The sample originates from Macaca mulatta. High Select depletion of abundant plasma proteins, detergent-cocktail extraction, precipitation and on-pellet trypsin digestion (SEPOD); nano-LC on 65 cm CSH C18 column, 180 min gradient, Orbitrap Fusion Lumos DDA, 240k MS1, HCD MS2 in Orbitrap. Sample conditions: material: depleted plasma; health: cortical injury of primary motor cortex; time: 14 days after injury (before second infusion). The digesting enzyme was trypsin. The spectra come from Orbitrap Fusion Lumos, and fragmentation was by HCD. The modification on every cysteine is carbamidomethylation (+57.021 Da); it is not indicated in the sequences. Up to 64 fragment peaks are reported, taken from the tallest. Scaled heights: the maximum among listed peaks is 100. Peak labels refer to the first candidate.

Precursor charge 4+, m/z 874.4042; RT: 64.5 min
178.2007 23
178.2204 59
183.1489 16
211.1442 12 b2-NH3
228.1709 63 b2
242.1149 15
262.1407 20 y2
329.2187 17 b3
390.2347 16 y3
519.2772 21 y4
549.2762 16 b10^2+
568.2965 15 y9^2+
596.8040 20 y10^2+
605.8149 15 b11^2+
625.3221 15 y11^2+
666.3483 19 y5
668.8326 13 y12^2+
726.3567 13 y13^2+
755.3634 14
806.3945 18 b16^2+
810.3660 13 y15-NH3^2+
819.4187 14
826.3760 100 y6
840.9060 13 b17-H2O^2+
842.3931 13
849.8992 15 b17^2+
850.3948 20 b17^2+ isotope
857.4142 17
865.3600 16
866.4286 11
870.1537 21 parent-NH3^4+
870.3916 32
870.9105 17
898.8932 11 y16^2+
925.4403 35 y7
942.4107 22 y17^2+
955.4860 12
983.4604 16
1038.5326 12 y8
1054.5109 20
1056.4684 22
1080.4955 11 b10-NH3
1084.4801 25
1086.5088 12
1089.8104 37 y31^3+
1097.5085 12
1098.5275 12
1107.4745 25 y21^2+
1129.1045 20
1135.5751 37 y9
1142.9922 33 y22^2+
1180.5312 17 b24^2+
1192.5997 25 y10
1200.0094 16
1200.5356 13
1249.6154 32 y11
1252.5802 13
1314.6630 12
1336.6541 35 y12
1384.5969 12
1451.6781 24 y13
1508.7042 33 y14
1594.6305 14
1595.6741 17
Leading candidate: VKTTELCAGHLAGGTDSCQGDSGGPLVCFEKDK
Probability: 99%
Also possible: n/a
Modified residues: only the fixed ones; Calculated mass: 3493.5912 Da; Precursor neutral mass: 3493.588 Da; Residues whose order the peaks leave open: V1-K2, T4-H10, G13-D16, C18-Q19, D32-K33